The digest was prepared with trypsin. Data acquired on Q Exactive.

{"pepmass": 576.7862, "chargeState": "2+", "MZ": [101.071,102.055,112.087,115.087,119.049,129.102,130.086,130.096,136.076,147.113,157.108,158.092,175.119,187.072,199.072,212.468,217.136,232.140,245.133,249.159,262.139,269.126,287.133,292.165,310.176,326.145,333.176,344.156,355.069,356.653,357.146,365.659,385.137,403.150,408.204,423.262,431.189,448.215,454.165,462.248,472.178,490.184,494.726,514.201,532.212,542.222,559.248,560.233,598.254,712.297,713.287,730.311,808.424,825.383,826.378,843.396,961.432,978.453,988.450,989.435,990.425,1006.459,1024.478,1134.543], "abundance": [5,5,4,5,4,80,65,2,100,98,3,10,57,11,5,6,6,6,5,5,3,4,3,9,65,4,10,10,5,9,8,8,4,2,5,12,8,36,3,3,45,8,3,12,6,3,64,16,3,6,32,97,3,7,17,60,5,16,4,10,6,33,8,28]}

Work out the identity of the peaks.
147.11 (y1 +K); 310.18 (y2 +Y); 423.26 (y3 +I); 808.42 (y6 +RND); 730.31 (b6); 365.66 (b6^2); 843.40 (b7 +I); 1006.46 (b8 +Y); 129.10 (y1-18); 130.09 (y1-17); 292.17 (y2-18); 199.07 (b2-17); 598.25 (b5-17); 712.30 (b6-18); 713.29 (b6-17); 356.65 (b6-18^2); 357.15 (b6-17^2); 825.38 (b7-18); 988.45 (b8-18); 989.44 (b8-17); 494.73 (b8-18^2); 101.07 (a1); 102.06 (Imm-E); 112.09 (Imm-R-17); 136.08 (Imm-Y)

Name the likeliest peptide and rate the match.
QSERNDIYK
Chance of being right: 99%

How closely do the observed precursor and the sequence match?
Calculation gives m/z 576.7858, hence an error of +0.6 ppm.

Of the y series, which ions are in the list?
y1, y2, y3 and y6.